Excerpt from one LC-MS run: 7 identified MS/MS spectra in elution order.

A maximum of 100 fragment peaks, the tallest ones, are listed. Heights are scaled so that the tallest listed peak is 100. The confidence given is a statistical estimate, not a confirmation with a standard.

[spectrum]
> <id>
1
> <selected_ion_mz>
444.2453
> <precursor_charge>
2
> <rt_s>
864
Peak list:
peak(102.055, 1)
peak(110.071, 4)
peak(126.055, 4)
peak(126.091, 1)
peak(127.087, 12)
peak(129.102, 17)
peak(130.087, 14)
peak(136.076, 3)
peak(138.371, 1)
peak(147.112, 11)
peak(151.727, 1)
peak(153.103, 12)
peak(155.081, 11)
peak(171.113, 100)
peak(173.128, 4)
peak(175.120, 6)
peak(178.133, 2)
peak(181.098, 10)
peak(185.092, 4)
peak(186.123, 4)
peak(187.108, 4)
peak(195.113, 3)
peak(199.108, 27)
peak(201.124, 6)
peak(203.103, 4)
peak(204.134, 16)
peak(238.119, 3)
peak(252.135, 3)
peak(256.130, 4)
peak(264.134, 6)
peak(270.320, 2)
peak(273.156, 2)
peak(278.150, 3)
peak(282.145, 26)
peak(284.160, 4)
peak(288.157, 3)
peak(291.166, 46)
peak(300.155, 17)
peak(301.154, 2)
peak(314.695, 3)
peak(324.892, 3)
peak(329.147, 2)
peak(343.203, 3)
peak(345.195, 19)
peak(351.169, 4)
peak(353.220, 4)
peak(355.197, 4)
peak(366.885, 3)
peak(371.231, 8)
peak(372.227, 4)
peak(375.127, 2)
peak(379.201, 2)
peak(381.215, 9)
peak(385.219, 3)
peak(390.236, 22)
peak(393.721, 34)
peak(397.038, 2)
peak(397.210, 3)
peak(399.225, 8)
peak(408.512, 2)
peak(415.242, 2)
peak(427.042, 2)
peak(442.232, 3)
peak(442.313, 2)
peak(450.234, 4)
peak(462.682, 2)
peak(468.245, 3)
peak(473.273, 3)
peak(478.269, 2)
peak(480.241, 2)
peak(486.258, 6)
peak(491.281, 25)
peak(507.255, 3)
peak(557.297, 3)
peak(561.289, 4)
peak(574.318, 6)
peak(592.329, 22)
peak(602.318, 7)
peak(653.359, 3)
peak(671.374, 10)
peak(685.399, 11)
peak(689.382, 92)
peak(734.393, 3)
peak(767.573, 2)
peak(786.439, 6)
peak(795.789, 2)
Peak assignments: 147.112 y1; 204.134 y2; 291.166 y3; 390.236 y4; 491.281 y5; 592.329 y6; 689.382 y7; 345.195 y7++; 786.439 y8; 393.721 y8++; 199.108 b2; 397.210 b4; 129.102 y1-H2O; 130.087 y1-NH3; 186.123 y2-H2O; 187.108 y2-NH3; 273.156 y3-H2O; 372.227 y4-H2O; 473.273 y5-H2O; 574.318 y6-H2O; 288.157 y6-NH3++; 671.374 y7-H2O; 181.098 b2-H2O; 278.150 b3-H2O; 379.201 b4-H2O; 480.241 b5-H2O; 171.113 a2; 173.128 TV-CO internal; 185.092 TT-H2O internal; 195.113 PP internal; 201.124 TV internal; 203.103 TT internal; 282.145 PTT-H2O internal; 300.155 PTT internal; 399.225 PTTV internal; 486.258 PTTVS internal
Peptide: TPPTTVSGK
ID confidence: 99%
Close rivals: none in contention

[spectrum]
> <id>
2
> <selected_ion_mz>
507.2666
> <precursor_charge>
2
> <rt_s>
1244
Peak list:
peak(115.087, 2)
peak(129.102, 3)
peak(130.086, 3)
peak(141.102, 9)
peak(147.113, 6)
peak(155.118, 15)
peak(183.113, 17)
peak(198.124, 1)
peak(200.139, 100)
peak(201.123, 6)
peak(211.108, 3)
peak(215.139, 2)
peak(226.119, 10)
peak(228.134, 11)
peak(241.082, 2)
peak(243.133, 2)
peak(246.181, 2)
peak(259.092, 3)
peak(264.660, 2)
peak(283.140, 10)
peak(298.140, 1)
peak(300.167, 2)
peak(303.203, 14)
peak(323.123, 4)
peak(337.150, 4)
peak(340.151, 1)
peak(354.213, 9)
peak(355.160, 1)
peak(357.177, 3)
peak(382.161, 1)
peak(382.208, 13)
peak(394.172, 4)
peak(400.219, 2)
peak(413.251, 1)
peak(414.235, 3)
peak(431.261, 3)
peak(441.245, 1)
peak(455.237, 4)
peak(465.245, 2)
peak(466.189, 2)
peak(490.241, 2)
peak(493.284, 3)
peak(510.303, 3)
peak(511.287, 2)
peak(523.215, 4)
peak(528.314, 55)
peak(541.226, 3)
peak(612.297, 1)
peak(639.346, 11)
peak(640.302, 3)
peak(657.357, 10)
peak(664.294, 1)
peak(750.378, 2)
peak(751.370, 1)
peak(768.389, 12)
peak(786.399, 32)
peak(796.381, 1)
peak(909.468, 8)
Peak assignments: 147.113 y1; 246.181 y2; 303.203 y3; 431.261 y4; 528.314 y5; 264.660 y5++; 657.357 y6; 786.399 y7; 228.134 b2; 357.177 b3; 129.102 y1-H2O; 130.086 y1-NH3; 413.251 y4-H2O; 414.235 y4-NH3; 511.287 y5-NH3; 639.346 y6-H2O; 768.389 y7-H2O; 211.108 b2-NH3; 340.151 b3-NH3; 200.139 a2; 198.124 PQ-CO internal; 215.139 IE-CO internal; 226.119 PQ internal; 241.082 EE-H2O internal; 243.133 IE internal; 259.092 EE internal; 283.140 PQG internal; 337.150 EPQ-H2O internal; 355.160 EPQ internal; 382.208 PQGV internal
Peptide: NIEEPQGVK
ID confidence: 99%
Close rivals: none in contention

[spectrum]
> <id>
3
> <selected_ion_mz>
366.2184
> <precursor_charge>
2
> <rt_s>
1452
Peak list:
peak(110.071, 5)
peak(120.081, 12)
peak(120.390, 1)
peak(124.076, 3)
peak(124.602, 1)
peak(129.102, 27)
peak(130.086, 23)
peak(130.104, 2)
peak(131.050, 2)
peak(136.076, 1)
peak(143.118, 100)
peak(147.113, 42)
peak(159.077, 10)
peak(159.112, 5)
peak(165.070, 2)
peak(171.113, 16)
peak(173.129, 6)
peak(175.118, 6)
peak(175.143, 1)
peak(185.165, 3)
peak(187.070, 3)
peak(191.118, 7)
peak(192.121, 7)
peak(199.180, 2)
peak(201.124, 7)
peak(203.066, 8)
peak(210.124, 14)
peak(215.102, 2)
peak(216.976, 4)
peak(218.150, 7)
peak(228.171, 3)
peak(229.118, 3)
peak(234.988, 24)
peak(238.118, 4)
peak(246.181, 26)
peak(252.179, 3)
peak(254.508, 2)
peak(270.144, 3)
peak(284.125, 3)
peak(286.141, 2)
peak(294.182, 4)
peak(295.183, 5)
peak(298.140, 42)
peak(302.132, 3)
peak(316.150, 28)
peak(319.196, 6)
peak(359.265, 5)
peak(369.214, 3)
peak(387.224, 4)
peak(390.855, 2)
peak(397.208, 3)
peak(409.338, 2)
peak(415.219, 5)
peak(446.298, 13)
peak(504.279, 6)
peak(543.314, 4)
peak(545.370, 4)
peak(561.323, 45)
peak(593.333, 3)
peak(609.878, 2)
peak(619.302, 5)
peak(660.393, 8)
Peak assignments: 147.113 y1; 246.181 y2; 359.265 y3; 446.298 y4; 561.323 y5; 660.393 y6; 171.113 b2; 286.141 b3; 129.102 y1-H2O; 130.086 y1-NH3; 228.171 y2-H2O; 543.314 y5-H2O; 143.118 a2; 173.129 SL-CO internal; 201.124 SL internal; 203.066 DS internal; 215.102 VD internal; 284.125 VDS-H2O internal; 298.140 DSL-H2O internal; 302.132 VDS internal; 316.150 DSL internal; 415.219 VDSL internal; 130.104 y1-H2O M+1
Peptide: AVDSLVK
ID confidence: 99%
Close rivals: none in contention

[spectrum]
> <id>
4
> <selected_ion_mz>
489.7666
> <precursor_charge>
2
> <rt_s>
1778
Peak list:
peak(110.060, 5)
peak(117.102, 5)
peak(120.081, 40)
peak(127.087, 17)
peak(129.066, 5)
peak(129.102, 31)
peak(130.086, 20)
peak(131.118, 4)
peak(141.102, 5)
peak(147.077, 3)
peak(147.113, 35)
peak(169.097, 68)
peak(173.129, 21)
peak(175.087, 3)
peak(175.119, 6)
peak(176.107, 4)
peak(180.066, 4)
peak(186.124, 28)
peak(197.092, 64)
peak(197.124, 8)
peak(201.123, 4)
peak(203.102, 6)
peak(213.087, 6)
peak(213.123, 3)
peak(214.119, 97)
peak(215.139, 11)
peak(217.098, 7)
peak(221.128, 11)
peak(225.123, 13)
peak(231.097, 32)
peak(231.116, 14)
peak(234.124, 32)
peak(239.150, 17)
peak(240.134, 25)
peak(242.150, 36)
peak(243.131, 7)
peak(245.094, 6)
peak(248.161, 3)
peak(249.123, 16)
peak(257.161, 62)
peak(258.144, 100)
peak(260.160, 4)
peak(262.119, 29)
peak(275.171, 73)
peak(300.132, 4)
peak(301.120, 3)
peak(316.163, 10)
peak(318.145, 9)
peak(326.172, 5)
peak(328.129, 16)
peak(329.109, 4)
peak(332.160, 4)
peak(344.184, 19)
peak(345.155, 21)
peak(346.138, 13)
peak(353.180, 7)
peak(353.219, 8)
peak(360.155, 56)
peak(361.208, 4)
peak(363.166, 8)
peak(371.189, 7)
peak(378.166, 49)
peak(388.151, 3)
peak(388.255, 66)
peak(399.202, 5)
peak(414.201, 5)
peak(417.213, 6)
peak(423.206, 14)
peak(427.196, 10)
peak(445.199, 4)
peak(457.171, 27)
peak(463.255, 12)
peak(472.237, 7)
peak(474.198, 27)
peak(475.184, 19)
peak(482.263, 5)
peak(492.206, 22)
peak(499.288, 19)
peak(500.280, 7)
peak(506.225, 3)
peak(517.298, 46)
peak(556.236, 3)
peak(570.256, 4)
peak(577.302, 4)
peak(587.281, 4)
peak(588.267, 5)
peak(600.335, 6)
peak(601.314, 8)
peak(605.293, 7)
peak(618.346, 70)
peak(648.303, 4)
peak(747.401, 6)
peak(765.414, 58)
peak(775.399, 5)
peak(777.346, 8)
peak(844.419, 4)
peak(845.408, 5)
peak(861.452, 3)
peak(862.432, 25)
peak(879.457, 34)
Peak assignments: 147.113 y1; 275.171 y2; 388.255 y3; 517.298 y4; 618.346 y5; 765.414 y6; 879.457 y7; 214.119 b2; 129.102 y1-H2O; 130.086 y1-NH3; 257.161 y2-H2O; 258.144 y2-NH3; 499.288 y4-H2O; 600.335 y5-H2O; 601.314 y5-NH3; 747.401 y6-H2O; 861.452 y7-H2O; 862.432 y7-NH3; 197.092 b2-NH3; 186.124 a2; 203.102 TE-CO internal; 213.087 TE-H2O internal; 221.128 FT-CO internal; 231.097 TE internal; 234.124 NF-CO internal; 242.150 IQ internal; 249.123 FT internal; 262.119 NF internal; 326.172 TEI-H2O internal; 344.184 TEI internal; 345.155 NFT-H2O internal; 360.155 FTE-H2O internal; 363.166 NFT internal; 378.166 FTE internal; 472.237 TEIQ internal; 492.206 NFTE internal; 120.081 imm F
Peptide: VNFTEIQK
ID confidence: 99%
Close rivals: none in contention

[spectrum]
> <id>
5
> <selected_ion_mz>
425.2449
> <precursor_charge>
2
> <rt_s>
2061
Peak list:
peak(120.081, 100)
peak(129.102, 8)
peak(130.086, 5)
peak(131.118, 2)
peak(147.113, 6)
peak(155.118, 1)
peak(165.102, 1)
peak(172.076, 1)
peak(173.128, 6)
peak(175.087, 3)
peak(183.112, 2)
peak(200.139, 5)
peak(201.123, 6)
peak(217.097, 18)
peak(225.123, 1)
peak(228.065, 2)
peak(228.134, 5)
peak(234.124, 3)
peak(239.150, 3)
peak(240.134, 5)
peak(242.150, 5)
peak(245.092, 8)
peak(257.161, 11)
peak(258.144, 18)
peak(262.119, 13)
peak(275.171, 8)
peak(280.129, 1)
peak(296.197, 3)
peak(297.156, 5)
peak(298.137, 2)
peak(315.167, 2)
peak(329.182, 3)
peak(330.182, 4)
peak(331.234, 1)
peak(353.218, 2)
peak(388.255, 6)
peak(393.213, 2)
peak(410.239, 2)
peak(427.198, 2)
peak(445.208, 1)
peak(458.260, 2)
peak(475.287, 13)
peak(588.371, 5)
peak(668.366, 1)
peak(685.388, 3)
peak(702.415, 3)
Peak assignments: 147.113 y1; 275.171 y2; 388.255 y3; 475.287 y4; 588.371 y5; 702.415 y6; 262.119 b2; 129.102 y1-H2O; 130.086 y1-NH3; 257.161 y2-H2O; 258.144 y2-NH3; 458.260 y4-NH3; 685.388 y6-NH3; 245.092 b2-NH3; 445.208 b4-NH3; 234.124 a2; 173.128 IS-CO internal; 183.112 IS-H2O internal; 200.139 NI-CO internal; 201.123 IS internal; 228.134 NI internal; 242.150 LQ internal; 297.156 NIS-H2O internal; 315.167 NIS internal; 329.182 SLQ internal; 120.081 imm F
Peptide: FNISLQK
ID confidence: 99%
Close rivals: none in contention

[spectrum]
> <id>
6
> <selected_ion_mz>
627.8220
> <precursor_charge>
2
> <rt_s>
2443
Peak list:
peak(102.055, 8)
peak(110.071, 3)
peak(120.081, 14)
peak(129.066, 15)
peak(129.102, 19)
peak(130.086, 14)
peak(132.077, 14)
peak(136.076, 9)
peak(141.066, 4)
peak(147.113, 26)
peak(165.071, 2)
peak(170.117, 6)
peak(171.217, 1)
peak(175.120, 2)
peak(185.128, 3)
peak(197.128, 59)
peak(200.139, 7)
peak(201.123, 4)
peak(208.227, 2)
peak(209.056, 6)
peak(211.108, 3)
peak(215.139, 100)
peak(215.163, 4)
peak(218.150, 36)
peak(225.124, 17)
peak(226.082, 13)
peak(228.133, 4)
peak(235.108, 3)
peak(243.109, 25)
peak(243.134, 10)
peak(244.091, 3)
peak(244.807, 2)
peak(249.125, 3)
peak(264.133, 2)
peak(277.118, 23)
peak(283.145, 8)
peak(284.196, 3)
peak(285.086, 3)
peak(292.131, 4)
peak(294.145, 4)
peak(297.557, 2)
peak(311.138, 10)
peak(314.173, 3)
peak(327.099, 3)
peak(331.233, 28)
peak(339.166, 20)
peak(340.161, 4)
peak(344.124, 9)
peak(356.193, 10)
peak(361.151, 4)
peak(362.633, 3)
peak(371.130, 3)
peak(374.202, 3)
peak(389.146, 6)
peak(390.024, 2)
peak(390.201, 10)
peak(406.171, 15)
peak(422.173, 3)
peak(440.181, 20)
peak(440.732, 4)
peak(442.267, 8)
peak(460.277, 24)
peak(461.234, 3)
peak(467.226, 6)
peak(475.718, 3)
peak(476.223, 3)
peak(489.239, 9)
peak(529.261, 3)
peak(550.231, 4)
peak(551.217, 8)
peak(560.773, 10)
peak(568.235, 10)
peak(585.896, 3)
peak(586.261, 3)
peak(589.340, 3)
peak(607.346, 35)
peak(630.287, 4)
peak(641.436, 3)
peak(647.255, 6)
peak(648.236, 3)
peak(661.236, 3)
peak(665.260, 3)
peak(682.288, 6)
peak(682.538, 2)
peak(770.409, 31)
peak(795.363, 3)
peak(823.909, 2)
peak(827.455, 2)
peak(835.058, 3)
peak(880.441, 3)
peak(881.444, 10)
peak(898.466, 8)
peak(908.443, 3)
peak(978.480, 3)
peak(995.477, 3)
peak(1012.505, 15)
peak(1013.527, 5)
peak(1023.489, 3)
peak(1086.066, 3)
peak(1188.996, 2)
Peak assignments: 147.113 y1; 218.150 y2; 331.233 y3; 460.277 y4; 607.346 y5; 770.409 y6; 898.466 y7; 1012.505 y8; 243.134 b2; 795.363 b6; 129.102 y1-H2O; 130.086 y1-NH3; 200.139 y2-H2O; 201.123 y2-NH3; 442.267 y4-H2O; 589.340 y5-H2O; 881.444 y7-NH3; 440.732 y7-H2O++; 995.477 y8-NH3; 225.124 b2-H2O; 339.166 b3-H2O; 467.226 b4-H2O; 630.287 b5-H2O; 102.055 a1; 215.139 a2; 185.128 LA internal; 228.133 LN internal; 243.109 NQ internal; 249.125 FE-CO internal; 264.133 QY-CO internal; 277.118 FE internal; 283.145 YF-CO internal; 292.131 QY internal; 311.138 YF internal; 314.173 ELA internal; 356.193 LNQ internal; 390.201 FEL internal; 406.171 NQY internal; 422.173 YFE-H2O internal; 440.181 YFE internal; 120.081 imm F; 136.076 imm Y
Peptide: ELNQYFELAK
ID confidence: 99%
Close rivals: none in contention

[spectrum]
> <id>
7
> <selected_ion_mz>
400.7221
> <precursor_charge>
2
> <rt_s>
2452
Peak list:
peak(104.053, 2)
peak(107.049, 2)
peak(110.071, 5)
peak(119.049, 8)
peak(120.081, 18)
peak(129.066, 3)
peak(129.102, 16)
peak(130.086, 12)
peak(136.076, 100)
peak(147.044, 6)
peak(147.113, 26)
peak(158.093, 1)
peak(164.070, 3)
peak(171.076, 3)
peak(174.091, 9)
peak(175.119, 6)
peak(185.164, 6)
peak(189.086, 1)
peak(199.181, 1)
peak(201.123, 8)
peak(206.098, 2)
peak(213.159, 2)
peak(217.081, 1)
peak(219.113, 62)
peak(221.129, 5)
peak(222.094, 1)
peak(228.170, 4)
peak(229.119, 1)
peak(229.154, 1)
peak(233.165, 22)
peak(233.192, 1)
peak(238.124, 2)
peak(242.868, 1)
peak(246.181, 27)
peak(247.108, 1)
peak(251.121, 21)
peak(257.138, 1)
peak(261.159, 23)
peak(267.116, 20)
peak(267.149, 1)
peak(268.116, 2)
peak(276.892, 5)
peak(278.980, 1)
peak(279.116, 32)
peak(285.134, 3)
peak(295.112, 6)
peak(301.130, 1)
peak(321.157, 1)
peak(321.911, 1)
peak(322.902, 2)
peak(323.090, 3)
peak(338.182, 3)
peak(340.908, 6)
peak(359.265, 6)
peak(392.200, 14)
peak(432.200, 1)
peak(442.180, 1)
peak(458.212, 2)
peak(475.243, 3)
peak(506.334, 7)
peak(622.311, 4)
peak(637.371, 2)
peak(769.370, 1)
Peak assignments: 147.113 y1; 246.181 y2; 359.265 y3; 506.334 y4; 637.371 y5; 295.112 b2; 442.180 b3; 129.102 y1-H2O; 130.086 y1-NH3; 228.170 y2-H2O; 229.154 y2-NH3; 267.116 a2; 185.164 LV-CO internal; 213.159 LV internal; 233.165 FL-CO internal; 251.121 MF-CO internal; 261.159 FL internal; 279.116 MF internal; 392.200 MFL internal; 104.053 imm M; 120.081 imm F; 136.076 imm Y
Peptide: YMFLVK
ID confidence: 98%
Close rivals: none in contention

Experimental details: Experimental condition: run type: standard. Ion dissociation was performed by HCD. No biological sample was used; the peptides were synthesised.